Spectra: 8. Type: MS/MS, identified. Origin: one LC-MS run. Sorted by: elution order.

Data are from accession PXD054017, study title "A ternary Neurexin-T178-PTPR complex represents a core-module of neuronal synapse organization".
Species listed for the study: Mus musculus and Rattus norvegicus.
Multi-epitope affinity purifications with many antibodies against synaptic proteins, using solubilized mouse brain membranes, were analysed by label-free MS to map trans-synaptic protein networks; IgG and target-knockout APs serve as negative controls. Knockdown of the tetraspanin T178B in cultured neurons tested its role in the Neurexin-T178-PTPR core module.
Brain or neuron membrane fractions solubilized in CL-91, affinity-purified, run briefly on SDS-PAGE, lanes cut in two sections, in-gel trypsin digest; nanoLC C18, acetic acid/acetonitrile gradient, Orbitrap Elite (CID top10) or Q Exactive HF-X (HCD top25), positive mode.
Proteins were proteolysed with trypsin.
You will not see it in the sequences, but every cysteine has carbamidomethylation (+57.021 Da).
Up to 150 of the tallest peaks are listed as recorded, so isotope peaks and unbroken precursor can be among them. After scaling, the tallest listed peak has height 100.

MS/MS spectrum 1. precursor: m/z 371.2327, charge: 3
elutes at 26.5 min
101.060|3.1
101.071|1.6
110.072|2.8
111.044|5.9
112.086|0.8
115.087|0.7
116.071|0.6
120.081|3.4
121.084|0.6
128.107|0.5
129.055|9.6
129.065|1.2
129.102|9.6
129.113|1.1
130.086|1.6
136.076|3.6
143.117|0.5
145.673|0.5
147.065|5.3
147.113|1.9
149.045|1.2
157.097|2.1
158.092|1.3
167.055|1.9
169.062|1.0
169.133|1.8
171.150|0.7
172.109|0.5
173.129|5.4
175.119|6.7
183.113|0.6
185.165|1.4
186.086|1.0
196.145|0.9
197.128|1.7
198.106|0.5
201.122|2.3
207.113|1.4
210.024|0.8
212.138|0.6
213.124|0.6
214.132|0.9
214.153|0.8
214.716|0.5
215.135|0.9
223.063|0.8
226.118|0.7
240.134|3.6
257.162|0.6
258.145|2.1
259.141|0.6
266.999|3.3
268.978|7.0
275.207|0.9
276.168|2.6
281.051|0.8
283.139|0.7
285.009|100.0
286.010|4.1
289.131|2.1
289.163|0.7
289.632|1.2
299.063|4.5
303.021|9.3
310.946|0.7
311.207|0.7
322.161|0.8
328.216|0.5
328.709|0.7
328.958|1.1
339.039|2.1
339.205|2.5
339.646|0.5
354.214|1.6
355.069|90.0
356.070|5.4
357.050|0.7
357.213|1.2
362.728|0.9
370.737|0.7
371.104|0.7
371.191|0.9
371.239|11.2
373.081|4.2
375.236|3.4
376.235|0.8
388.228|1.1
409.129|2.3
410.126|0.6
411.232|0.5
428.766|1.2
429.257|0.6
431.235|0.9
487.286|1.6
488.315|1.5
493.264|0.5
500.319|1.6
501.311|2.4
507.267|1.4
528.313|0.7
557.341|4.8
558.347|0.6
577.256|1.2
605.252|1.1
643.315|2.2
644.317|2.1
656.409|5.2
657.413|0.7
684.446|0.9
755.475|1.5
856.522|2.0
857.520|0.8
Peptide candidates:
  VGVTVVGPQKK (90%)
Annotated peaks: 129.10 (a2), 656.41 (y6), 557.34 (y5), 339.21 (b4-H2O), 157.10 (b2), 856.52 (y8), 147.11 (y1), 500.32 (y4), 101.07 (immonium Q), 130.09 (y1-NH3), 755.48 (y7), 428.77 (y8^2), 357.21 (b4), 275.21 (y2), 857.52 (y8 M+1), 657.41 (y6 M+1), 328.71 (y6^2), 558.35 (y5 M+1)

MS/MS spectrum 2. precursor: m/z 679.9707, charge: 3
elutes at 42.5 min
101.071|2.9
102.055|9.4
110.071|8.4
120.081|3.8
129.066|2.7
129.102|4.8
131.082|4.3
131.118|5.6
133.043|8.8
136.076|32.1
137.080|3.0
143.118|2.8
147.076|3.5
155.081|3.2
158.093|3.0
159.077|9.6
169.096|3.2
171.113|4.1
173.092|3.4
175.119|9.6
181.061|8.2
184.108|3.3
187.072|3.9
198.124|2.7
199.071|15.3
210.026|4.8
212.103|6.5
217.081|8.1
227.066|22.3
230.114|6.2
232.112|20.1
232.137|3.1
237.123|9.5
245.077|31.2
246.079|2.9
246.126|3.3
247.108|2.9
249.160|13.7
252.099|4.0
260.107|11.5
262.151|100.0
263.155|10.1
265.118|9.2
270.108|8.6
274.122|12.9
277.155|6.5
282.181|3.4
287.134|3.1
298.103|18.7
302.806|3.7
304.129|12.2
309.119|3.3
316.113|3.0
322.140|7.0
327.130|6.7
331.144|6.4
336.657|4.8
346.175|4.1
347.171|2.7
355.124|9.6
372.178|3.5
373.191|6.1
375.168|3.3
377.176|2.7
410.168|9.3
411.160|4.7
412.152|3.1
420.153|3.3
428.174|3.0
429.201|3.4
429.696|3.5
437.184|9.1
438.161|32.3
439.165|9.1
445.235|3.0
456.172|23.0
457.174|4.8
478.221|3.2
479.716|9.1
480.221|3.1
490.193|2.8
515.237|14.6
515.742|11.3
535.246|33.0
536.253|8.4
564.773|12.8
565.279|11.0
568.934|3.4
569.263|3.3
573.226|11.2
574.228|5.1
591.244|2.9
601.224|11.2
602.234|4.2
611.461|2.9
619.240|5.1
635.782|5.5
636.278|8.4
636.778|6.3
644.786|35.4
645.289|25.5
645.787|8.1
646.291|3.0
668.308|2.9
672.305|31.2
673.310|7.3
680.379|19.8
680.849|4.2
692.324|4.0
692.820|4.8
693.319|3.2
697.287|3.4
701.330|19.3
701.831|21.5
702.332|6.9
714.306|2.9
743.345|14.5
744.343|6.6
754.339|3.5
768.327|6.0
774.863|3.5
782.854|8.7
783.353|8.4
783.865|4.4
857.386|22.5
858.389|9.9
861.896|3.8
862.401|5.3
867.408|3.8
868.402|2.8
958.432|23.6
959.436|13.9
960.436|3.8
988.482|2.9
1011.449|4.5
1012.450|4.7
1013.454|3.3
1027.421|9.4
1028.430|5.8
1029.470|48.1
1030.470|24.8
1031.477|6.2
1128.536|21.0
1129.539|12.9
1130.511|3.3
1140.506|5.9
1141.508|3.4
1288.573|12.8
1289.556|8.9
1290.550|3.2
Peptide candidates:
  EDAGTYLCVATNAHGTDSR (99%)
Annotated peaks: 262.15 (y2), 1029.47 (y10), 644.79 (y12^2), 535.25 (y5), 136.08 (immonium Y), 672.31 (y6), 245.08 (b2), 645.29 (y12^2 M+1), 1030.47 (y10 M+1), 958.43 (y9), 456.17 (b5-H2O), 857.39 (y8), 227.07 (b2-H2O), 701.83 (y13^2 M+1), 1128.54 (y11), 232.11 (internal CV-CO), 701.33 (y13^2), 298.10 (b3-H2O), 515.24 (y10^2), 743.35 (y7), 959.44 (y9 M+1), 249.16 (internal YL-CO), 1129.54 (y11 M+1), 274.12 (internal LC), 1288.57 (y12), 564.77 (y11^2), 304.13 (internal GTY-H2O), 260.11 (internal CV), 515.74 (y10^2 M+1), 565.28 (y11^2 M+1), 263.16 (y2 M+1), 858.39 (y8 M+1), 159.08 (internal GT), 175.12 (y1), 355.12 (b4-H2O), 237.12 (internal TY-CO), 102.06 (a1), 265.12 (internal TY), 437.18 (internal YLC), 479.72 (y9^2), 133.04 (immonium C(cam)), 782.85 (y14^2), 536.25 (internal YLCV), 636.28 (y12-NH3^2), 110.07 (immonium H), 783.35 (y14^2 M+1), 645.79 (y12^2 M+2), 217.08 (a2), 673.31 (y6 M+1), 322.14 (internal GTY), 702.33 (y13^2 M+2), 744.34 (y7 M+1), 212.10 (internal AGT-H2O), 277.16 (internal YL), 331.14 (internal CVA), 636.78 (y12-NH3^2 M+1), 1031.48 (y10 M+2), 230.11 (internal AGT), 373.19 (internal LCV), 635.78 (y12-H2O^2), 862.40 (y16^2 M+1), 619.24 (b6-H2O), 457.17 (b5-H2O M+1), 336.66 (y6^2), 692.82 (y13-NH3^2), 411.16 (internal HGTD), 1012.45 (y10-NH3), 131.08 (internal GT-CO), 171.11 (internal VA), 692.32 (y13-H2O^2), 187.07 (internal DA), 960.44 (y9 M+2), 861.90 (y16^2), 372.18 (y7^2), 173.09 (internal AT), 246.13 (internal LC-CO), 1013.45 (y10-NH3 M+1), 478.22 (y4), 155.08 (internal AT-H2O), 693.32 (y13-NH3^2 M+1), 480.22 (y9^2 M+1), 287.13 (internal ATN), 646.29 (y12^2 M+3), 158.09 (y1-NH3), 137.08 (immonium Y M+1), 316.11 (b3), 246.08 (b2 M+1), 247.11 (internal TY-H2O), 101.07 (internal AG-CO), 143.12 (internal VA-CO), 129.07 (internal AG), 377.18 (y3)

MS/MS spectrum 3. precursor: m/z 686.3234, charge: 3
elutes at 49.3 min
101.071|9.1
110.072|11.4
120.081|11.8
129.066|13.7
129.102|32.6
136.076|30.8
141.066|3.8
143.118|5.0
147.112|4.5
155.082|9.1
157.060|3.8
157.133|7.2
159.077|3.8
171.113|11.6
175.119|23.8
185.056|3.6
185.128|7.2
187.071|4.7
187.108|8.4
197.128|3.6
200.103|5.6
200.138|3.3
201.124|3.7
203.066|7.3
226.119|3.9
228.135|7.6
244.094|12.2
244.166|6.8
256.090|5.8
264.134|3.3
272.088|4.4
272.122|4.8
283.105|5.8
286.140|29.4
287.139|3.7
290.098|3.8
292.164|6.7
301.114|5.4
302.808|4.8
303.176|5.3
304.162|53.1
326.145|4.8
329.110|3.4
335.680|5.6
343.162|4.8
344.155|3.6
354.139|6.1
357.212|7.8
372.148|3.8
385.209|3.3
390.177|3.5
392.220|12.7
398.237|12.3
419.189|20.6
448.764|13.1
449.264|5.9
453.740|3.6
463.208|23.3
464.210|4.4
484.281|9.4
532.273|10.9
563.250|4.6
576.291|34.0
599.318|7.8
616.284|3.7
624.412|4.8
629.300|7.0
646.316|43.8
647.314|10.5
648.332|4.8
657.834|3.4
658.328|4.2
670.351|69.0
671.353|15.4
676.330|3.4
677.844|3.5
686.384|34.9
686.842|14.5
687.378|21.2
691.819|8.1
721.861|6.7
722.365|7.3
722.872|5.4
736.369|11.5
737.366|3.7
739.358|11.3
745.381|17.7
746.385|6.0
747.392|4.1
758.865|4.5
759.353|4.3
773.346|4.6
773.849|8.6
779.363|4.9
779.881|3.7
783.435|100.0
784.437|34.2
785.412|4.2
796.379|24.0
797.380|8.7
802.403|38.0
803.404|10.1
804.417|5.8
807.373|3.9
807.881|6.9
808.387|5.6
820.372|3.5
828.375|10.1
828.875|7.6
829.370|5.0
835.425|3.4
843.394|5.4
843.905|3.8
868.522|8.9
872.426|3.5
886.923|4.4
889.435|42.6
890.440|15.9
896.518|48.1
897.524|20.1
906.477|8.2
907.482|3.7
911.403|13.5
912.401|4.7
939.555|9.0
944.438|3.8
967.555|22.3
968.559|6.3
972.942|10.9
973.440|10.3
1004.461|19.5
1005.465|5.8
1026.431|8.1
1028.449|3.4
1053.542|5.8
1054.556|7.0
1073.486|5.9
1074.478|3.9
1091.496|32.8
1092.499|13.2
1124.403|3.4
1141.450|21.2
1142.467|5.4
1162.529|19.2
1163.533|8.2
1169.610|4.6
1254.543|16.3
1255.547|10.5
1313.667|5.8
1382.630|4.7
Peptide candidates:
  AGAGDAGDAGGGFFGLHSNPGPK (90%)
Annotated peaks: 889.44 (y9-NH3), 129.10 (y1-H2O), 890.44 (y9-NH3 M+1), 129.07 (b2), 398.24 (y4), 120.08 (immonium F), 736.37 (y7), 110.07 (immonium H), 101.07 (a2), 906.48 (y9), 599.32 (y6), 722.37 (y15^2 M+1), 807.88 (y17^2), 244.17 (y2), 721.86 (y15^2), 354.14 (b5-H2O), 1053.54 (y10), 808.39 (y17^2 M+1), 200.10 (b3), 843.39 (y18^2), 722.87 (y15^2 M+2), 779.36 (y16^2), 773.35 (b18^2), 147.11 (y1), 372.15 (b5), 737.37 (y7 M+1), 907.48 (y9 M+1), 344.16 (a5), 453.74 (y9^2), 657.83 (y13^2)

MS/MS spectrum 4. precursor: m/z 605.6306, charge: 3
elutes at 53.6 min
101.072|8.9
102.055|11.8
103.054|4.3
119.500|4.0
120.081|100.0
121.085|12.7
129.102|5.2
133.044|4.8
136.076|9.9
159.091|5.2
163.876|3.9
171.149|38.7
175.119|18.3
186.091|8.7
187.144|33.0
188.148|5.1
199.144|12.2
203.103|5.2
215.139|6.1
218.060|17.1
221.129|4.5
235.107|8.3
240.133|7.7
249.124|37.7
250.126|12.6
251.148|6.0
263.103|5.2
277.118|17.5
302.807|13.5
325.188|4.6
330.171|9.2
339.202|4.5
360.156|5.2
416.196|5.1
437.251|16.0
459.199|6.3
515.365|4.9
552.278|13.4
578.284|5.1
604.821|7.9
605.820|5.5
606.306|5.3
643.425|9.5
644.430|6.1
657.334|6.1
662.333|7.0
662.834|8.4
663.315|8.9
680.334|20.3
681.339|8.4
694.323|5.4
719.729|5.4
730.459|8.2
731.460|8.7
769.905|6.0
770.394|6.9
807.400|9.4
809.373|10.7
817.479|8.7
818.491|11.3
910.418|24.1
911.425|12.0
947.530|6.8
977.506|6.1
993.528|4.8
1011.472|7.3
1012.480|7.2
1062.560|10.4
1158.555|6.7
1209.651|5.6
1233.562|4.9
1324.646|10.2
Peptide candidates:
  VVGCIQFTTEQDYVR (99%)
Annotated peaks: 120.08 (immonium F), 171.15 (a2), 249.12 (internal FT), 910.42 (y7), 680.33 (y5), 175.12 (y1), 218.06 (internal GC), 437.25 (y3), 552.28 (y4), 121.09 (immonium F M+1), 250.13 (internal FT M+1), 199.14 (b2), 911.43 (y7 M+1), 102.06 (immonium E), 809.37 (y6), 136.08 (immonium Y), 101.07 (immonium Q), 663.32 (y5-NH3), 681.34 (y5 M+1), 1011.47 (y8), 1012.48 (y8 M+1), 662.33 (y5-H2O), 1158.56 (y9), 459.20 (internal GCIQ), 657.33 (b6), 203.10 (internal TT), 416.20 (b4), 133.04 (immonium C(cam)), 221.13 (internal FT-CO)

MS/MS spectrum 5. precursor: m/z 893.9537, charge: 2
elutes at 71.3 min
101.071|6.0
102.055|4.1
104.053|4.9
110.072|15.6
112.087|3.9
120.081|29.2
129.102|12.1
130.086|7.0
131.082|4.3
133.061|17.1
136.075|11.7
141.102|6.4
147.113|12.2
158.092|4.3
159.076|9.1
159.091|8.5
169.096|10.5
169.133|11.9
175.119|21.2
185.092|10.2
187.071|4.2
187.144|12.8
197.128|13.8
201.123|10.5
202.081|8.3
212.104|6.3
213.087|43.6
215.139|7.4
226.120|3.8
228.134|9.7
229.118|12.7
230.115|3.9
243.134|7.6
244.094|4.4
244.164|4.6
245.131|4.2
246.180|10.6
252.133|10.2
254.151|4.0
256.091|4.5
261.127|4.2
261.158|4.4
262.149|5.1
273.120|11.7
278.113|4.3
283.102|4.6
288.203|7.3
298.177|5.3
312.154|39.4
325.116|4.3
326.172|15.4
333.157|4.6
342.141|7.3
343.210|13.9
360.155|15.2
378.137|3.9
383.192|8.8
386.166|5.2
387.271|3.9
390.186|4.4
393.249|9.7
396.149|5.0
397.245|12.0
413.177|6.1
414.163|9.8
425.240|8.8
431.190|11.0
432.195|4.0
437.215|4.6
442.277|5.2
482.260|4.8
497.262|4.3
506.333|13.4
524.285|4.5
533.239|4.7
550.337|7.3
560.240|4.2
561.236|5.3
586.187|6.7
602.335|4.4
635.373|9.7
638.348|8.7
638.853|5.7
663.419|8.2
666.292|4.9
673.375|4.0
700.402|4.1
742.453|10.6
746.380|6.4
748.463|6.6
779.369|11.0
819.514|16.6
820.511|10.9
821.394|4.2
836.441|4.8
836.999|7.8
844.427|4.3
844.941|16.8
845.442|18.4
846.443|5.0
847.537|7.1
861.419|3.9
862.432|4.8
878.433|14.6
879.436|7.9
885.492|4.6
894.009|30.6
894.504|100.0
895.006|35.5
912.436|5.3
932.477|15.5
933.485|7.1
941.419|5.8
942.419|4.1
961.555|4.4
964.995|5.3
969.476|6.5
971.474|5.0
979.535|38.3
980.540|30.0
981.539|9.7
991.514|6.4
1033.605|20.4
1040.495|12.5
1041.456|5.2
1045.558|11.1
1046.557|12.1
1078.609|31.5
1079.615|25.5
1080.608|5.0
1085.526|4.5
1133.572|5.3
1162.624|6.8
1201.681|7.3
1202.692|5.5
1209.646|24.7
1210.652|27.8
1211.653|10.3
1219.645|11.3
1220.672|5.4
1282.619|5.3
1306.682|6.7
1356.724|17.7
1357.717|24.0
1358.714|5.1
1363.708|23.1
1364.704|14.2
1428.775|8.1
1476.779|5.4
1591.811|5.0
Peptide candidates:
  SASNAFMVCGVLYVLR (99%)
Annotated peaks: 979.54 (y8), 1078.61 (y9), 980.54 (y8 M+1), 120.08 (immonium F), 1210.65 (y10 M+1), 1079.62 (y9 M+1), 1209.65 (y10), 1357.72 (y11 M+1), 175.12 (y1), 1356.72 (y11), 819.51 (y7), 360.16 (b4), 136.08 (immonium Y), 273.12 (internal ASN), 431.19 (b5), 820.51 (y7 M+1), 1211.65 (y10 M+2), 414.16 (b5-NH3), 981.54 (y8 M+2), 159.08 (b2), 663.42 (y5), 288.20 (y2), 550.34 (y4), 342.14 (b4-H2O), 413.18 (b5-H2O), 561.24 (b6-NH3), 1358.71 (y11 M+2), 104.05 (immonium M), 333.16 (internal NAF), 158.09 (y1-NH3), 131.08 (a2), 560.24 (b6-H2O), 432.20 (b5 M+1), 387.27 (y3), 112.09 (immonium R-NH3)
Probably mixed in: VPDIGSGEGEVIELFVK/2 at m/z 894.48, with 147.11 (y1), 197.13 (b2), 246.18 (y2), 312.15 (b3), 393.25 (y3), 425.24 (b4), 482.26 (b5), 506.33 (y4), 635.37 (y5), 748.46 (y6), 941.42 (b10), 1040.50 (b11), 1282.62 (b13), 1306.68 (y12), 1363.71 (y13)

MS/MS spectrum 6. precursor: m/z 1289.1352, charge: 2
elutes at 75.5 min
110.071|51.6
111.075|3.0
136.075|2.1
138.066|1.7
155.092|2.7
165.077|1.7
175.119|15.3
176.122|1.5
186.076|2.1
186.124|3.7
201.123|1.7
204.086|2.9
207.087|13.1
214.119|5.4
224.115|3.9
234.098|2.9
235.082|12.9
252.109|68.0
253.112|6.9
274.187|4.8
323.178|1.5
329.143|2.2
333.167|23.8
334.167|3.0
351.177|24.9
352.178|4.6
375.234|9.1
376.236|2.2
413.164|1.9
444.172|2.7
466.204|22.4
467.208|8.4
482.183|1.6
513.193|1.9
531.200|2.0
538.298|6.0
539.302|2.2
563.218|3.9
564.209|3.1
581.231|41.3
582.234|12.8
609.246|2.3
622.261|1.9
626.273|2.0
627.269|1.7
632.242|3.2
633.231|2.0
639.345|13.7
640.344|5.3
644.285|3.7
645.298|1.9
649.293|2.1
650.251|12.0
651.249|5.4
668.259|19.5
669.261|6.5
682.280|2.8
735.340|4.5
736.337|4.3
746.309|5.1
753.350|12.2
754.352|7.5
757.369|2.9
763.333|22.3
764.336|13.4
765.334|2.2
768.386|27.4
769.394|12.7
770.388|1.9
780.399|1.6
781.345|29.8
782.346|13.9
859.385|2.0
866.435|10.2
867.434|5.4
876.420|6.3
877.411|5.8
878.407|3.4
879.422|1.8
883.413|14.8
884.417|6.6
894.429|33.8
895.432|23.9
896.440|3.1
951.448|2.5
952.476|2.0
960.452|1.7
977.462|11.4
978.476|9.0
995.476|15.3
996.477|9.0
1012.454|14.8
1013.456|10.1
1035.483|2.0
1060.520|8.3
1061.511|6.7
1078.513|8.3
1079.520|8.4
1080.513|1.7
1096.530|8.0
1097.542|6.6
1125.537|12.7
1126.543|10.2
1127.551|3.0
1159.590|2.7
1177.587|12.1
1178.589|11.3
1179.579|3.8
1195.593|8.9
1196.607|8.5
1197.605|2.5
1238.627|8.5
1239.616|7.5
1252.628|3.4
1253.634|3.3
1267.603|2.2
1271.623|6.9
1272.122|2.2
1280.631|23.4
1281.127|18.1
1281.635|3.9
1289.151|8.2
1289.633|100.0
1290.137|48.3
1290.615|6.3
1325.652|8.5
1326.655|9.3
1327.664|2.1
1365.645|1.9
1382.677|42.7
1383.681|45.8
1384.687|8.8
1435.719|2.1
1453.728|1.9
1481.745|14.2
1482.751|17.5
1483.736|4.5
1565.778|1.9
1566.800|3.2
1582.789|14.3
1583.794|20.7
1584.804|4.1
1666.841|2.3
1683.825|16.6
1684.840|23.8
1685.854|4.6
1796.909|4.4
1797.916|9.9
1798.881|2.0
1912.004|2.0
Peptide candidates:
  HNVDDSLLTTVGSLLEDETYTVR (99%)
Annotated peaks: 252.11 (b2), 110.07 (immonium H), 1383.68 (y12 M+1), 1382.68 (y12), 581.23 (b5), 894.43 (b8), 781.35 (b7), 768.39 (y6), 351.18 (b3), 895.43 (b8 M+1), 333.17 (b3-H2O), 1684.84 (y15 M+1), 1280.63 (precursor-NH3^2), 466.20 (b4), 763.33 (b7-H2O), 1583.79 (y14 M+1), 668.26 (b6), 1281.13 (precursor-NH3^2 M+1), 1482.75 (y13 M+1), 1683.83 (y15), 175.12 (y1), 995.48 (b9), 1012.45 (y8), 883.41 (y7), 1582.79 (y14), 1481.75 (y13), 782.35 (b7 M+1), 639.35 (y5), 764.34 (b7-H2O M+1), 235.08 (b2-NH3), 582.23 (b5 M+1), 769.39 (y6 M+1), 1125.54 (y9), 753.35 (a7), 1177.59 (b11-H2O), 650.25 (b6-H2O), 977.46 (b9-H2O), 1178.59 (b11-H2O M+1), 866.44 (a8), 1126.54 (y9 M+1), 1013.46 (y8 M+1), 1326.66 (y11 M+1), 375.23 (y3), 996.48 (b9 M+1), 1195.59 (b11), 1384.69 (y12 M+2), 1325.65 (y11), 1238.63 (y10), 1196.61 (b11 M+1), 1079.52 (b10-H2O M+1), 467.21 (b4 M+1), 1078.51 (b10-H2O), 1096.53 (b10), 754.35 (a7 M+1), 253.11 (b2 M+1), 884.42 (y7 M+1), 1097.54 (b10 M+1), 669.26 (b6 M+1), 876.42 (b8-H2O), 538.30 (y4), 877.41 (b8-NH3), 867.43 (a8 M+1), 651.25 (b6-H2O M+1), 214.12 (internal NV), 640.34 (y5 M+1), 274.19 (y2), 1685.85 (y15 M+2), 352.18 (b3 M+1), 1796.91 (y16), 1584.80 (y14 M+2), 563.22 (b5-H2O), 1281.64 (precursor-NH3^2 M+2), 224.12 (a2), 186.12 (internal NV-CO), 878.41 (b8-NH3 M+1), 896.44 (b8 M+2), 564.21 (b5-NH3), 1127.55 (y9 M+2), 111.08 (immonium H M+1), 234.10 (b2-H2O), 444.17 (internal NVDD), 1197.61 (b11 M+2), 765.33 (b7-H2O M+2), 539.30 (y4 M+1), 376.24 (y3 M+1), 329.14 (internal NVD), 136.08 (immonium Y), 1327.66 (y11 M+2), 1565.78 (y14-NH3), 1365.65 (y12-NH3), 201.12 (internal SL), 176.12 (y1 M+1), 323.18 (a3)

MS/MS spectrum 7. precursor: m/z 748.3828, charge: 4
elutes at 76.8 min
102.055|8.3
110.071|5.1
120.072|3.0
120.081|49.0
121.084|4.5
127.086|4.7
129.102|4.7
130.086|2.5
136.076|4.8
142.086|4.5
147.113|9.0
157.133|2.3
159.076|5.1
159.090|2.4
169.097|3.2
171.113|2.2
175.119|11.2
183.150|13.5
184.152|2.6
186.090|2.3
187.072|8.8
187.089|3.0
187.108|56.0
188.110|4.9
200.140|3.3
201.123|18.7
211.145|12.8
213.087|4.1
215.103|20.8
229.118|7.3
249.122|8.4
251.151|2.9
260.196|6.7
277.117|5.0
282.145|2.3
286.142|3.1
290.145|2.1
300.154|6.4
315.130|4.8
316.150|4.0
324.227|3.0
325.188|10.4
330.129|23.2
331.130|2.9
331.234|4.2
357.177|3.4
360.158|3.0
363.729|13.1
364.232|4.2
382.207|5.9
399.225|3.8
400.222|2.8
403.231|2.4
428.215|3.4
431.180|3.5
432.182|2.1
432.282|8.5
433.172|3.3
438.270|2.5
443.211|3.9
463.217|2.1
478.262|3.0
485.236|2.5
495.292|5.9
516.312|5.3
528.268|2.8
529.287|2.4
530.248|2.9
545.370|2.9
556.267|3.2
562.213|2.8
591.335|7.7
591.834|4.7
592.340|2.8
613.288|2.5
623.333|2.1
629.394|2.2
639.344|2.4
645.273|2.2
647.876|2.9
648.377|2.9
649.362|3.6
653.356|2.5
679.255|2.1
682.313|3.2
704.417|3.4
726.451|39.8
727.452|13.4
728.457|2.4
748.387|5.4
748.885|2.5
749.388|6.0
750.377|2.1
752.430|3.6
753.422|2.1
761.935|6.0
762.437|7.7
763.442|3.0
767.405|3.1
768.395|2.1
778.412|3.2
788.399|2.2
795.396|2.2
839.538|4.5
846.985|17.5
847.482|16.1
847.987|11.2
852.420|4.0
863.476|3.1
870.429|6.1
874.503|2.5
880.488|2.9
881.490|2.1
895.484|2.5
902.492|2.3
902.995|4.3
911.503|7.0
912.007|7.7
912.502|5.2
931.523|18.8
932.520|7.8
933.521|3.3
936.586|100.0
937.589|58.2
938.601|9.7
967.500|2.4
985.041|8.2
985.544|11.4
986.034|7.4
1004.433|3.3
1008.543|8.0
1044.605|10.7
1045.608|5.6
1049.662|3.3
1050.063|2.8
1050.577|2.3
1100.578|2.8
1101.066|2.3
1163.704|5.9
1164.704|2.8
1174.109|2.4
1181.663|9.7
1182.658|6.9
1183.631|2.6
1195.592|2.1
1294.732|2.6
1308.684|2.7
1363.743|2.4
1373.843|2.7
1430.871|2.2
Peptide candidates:
  DVDISDFTEFEGLDLLHLGSNQITAIK (99%)
Annotated peaks: 187.11 (a2), 120.08 (immonium F), 330.13 (b3), 215.10 (b2), 931.52 (y9), 846.99 (y16^2), 847.48 (y16^2 M+1), 985.54 (y18^2 M+1), 847.99 (y16^2 M+2), 1044.61 (y10), 1181.66 (y11), 147.11 (y1), 432.28 (y4), 102.06 (immonium E), 985.04 (y18^2), 932.52 (y9 M+1), 912.01 (y17^2 M+1), 591.34 (y11^2), 762.44 (y14^2 M+1), 911.50 (y17^2), 1182.66 (y11 M+1), 260.20 (y2), 300.15 (internal EGL), 761.94 (y14^2), 1045.61 (y10 M+1), 912.50 (y17^2 M+2), 110.07 (immonium H), 188.11 (a2 M+1), 129.10 (y1-H2O), 591.83 (y11^2 M+1), 121.08 (immonium F M+1), 903.00 (y17-NH3^2), 331.23 (y3), 364.23 (internal LLH), 316.15 (internal DIS), 443.21 (b4), 399.23 (internal GLDL), 431.18 (internal DISD), 704.42 (y13^2), 933.52 (y9 M+2), 286.14 (internal GLD), 331.13 (b3 M+1), 545.37 (y5), 648.38 (y12^2 M+1), 530.25 (b5), 647.88 (y12^2), 592.34 (y11^2 M+2), 874.50 (y8), 130.09 (y1-NH3), 282.15 (internal EGL-H2O), 645.27 (b6), 463.22 (internal ISDF), 432.18 (internal DISD M+1), 753.42 (y14-NH3^2)

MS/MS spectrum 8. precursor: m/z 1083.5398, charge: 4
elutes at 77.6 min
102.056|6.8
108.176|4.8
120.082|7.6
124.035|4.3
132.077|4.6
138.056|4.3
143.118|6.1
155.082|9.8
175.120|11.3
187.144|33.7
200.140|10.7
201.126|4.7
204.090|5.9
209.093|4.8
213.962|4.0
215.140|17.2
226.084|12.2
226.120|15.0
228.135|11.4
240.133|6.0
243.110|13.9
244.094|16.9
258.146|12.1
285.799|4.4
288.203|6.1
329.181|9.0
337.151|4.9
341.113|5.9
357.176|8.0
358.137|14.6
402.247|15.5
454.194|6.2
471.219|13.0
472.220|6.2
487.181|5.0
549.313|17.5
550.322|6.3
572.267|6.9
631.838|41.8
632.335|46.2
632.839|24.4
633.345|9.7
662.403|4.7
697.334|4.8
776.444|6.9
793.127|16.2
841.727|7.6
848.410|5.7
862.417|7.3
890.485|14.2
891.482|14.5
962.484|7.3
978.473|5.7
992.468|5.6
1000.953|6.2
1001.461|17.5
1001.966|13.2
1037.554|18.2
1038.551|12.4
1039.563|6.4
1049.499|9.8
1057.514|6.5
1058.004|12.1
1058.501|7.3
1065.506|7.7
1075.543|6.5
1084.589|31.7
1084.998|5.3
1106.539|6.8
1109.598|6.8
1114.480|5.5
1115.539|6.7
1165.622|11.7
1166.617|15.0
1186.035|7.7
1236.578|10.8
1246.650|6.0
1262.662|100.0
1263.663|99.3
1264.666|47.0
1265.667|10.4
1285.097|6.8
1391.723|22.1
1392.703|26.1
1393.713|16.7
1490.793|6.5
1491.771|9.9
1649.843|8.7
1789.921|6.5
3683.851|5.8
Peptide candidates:
  TLNQDEFASFPHLEELELNENIVSAVEPGAFNNLFNLR (90%)
Annotated peaks: 1262.66 (y11), 1263.66 (y11 M+1), 1264.67 (y11 M+2), 632.34 (y11^2 M+1), 631.84 (y11^2), 187.14 (a2), 632.84 (y11^2 M+2), 1391.72 (y12), 1037.55 (y8), 549.31 (y4), 215.14 (b2), 244.09 (internal QD), 402.25 (y3), 226.12 (internal PGA), 1166.62 (y10 M+1), 358.14 (internal NQD), 891.48 (y7 M+1), 890.49 (y7), 243.11 (internal NQ), 471.22 (internal LNQD), 1038.55 (y8 M+1), 258.15 (internal VSA), 1165.62 (y10), 228.14 (internal LN), 175.12 (y1), 200.14 (internal LN-CO), 1265.67 (y11 M+3), 155.08 (internal PG), 633.35 (y11^2 M+3), 329.18 (b3), 357.18 (internal ELN), 120.08 (immonium F), 776.44 (y6), 572.27 (b5), 102.06 (immonium E), 1490.79 (y13), 1057.51 (b18^2), 1000.95 (b17^2), 472.22 (internal LNQD M+1), 288.20 (y2), 240.13 (internal VSA-H2O), 992.47 (b17-NH3^2), 487.18 (internal NQDE), 662.40 (y5)